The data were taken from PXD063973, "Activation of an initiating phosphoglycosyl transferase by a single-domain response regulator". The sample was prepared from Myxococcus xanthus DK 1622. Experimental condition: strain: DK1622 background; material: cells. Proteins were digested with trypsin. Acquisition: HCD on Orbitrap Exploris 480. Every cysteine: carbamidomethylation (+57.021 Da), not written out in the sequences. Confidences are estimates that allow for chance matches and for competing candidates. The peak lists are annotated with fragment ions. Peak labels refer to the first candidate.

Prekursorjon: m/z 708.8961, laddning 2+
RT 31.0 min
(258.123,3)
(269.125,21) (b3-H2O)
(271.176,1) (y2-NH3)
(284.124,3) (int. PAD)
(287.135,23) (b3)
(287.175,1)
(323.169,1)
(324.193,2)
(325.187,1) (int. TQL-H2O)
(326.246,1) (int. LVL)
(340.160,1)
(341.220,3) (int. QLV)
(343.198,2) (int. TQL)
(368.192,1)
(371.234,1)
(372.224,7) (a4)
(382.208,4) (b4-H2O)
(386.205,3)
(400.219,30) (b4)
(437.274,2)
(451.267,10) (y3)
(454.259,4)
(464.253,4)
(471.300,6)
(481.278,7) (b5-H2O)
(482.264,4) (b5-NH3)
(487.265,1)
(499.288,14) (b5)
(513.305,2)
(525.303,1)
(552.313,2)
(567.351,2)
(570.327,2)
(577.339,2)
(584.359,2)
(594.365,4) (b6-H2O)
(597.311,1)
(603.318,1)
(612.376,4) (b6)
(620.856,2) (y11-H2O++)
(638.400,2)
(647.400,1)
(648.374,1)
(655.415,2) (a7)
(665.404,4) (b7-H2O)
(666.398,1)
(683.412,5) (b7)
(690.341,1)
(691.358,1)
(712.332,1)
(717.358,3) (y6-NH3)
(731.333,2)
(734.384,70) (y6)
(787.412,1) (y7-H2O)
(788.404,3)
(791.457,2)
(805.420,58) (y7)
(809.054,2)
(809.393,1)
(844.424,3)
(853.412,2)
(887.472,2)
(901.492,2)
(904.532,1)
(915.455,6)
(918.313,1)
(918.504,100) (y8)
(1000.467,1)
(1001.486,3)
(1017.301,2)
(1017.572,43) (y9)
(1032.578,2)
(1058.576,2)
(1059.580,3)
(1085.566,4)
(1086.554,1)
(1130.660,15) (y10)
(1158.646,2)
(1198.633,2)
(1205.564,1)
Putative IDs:
1) GTQLVLAPADYLR, almost certain
Intensity explained: 81% | Backbone bonds with an ion: 6 of 12 | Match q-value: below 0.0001 | Order not fixed by the main ion series: G1-Q3, P8-D10, Y11-R13